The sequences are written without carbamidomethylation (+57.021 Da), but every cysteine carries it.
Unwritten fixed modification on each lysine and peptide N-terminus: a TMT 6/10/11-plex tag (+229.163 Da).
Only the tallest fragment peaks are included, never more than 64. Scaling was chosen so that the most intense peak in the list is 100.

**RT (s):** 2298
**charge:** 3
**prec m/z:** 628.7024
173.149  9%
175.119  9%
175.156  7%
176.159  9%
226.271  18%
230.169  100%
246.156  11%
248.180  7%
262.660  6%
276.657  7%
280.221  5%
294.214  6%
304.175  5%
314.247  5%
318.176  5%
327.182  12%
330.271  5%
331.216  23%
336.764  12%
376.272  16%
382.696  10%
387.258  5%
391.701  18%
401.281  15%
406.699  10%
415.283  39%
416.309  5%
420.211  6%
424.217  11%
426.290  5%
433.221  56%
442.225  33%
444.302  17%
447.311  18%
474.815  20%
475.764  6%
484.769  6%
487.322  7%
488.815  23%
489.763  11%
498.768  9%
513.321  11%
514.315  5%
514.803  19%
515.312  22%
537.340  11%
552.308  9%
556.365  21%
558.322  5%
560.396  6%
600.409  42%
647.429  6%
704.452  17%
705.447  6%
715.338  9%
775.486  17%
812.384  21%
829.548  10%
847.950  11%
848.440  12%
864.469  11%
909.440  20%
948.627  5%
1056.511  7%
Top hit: GQHTETLLAGSLAK (high, 99%)
Modified residues: only the fixed ones; Formula: C77[13C]8H144N20[15N]2O25; Theoretical neutral mass: 1883.0882 Da; Backbone bonds with an ion: 11 of 13; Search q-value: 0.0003; Protein match: General transcription factor IIH subunit 3 (GTF2H3, Q13889); Position in protein: 126-139; Stretches of unproven order: G1-H3
Fragment ions:
- 230.17: cleaved tag
- 276.66: b3 2+
- 318.18: b4-H2O 2+
- 327.18: b4 2+
- 376.27: y1
- 382.70: b5-H2O 2+
- 387.26: a2
- 391.70: b5 2+
- 433.22: b6-H2O 2+
- 442.23: b6 2+
- 447.31: y2
- 489.76: b7-H2O 2+
- 498.77: b7 2+
- 552.31: b3
- 560.40: y3
- 647.43: y4
- 704.45: y5
- 775.49: y6

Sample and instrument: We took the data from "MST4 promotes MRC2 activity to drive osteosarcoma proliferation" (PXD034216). The sample analysed here came from Homo sapiens. Sample details: strain: SaOS-2; material: osteosarcoma cells; tmt mix: MST4 overexpression and empty vector control, three replicates each. Proteins were proteolysed with trypsin. The instrument in this experiment was Orbitrap Fusion; ions were fragmented by HCD.